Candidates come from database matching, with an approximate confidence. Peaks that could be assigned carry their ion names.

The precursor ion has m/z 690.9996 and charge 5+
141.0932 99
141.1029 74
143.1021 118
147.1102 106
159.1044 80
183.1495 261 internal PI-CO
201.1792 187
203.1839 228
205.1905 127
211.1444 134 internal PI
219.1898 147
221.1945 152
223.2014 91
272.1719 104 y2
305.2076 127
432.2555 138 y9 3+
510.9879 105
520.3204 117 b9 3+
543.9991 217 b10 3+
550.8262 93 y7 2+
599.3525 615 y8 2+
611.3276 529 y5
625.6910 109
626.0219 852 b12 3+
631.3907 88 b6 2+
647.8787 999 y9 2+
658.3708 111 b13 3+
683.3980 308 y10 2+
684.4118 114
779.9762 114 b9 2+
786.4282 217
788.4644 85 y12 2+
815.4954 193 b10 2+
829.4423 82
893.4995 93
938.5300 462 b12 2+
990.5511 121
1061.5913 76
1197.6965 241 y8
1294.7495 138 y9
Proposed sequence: [+304.2054]-PSRPSK[+304.2054]PTVAMDPIAPPGK[+304.2054]PQNPR
Confidence: 90%
Modifications: an iTRAQ 8-plex tag on the N-terminus, an iTRAQ 8-plex tag on K6 and an iTRAQ 8-plex tag on K19; Chemical formula: C132[13C]21H256N43[15N]3O41S; Mass error: -2.4 ppm; Matched intensity: 70%; Backbone bonds with an ion: 11 of 23; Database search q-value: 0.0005; Neutral mass: 3449.962 Da

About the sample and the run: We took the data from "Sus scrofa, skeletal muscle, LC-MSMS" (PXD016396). The sample originates from Sus scrofa domesticus. Digested with trypsin. For these measurements the instrument was Orbitrap Fusion and fragmentation was done by HCD.